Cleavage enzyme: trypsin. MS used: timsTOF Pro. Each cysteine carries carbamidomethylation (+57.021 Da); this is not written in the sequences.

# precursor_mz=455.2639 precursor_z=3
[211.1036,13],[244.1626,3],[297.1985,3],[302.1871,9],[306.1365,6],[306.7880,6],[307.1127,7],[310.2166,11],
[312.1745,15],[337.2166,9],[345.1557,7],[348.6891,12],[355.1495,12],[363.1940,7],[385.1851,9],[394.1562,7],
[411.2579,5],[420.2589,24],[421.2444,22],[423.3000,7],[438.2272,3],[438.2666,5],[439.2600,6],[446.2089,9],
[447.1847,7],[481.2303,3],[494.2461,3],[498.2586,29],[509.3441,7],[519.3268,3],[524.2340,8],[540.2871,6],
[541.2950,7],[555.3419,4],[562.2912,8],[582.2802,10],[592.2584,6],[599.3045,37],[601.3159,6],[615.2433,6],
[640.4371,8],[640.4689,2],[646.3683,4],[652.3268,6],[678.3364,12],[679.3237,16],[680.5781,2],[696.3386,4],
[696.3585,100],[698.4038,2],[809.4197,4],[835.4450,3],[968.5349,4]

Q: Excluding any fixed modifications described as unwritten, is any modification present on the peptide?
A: No modifications to list.

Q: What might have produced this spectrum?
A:
1) QLLTVIPTWHR (prob. 0.98)

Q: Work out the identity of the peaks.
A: 696.3585: y5, 599.3045: y4, 498.2586: y3, 679.3237: y5-NH3, 312.1745: y2, 678.3364: y5-H2O, 348.6891: y5++, 582.2802: y4-NH3, 385.1851: internal-PTW, 439.2600: b4-NH3, 411.2579: internal-TVIP, 438.2666: b4-H2O, 555.3419: b5, 481.2303: y3-NH3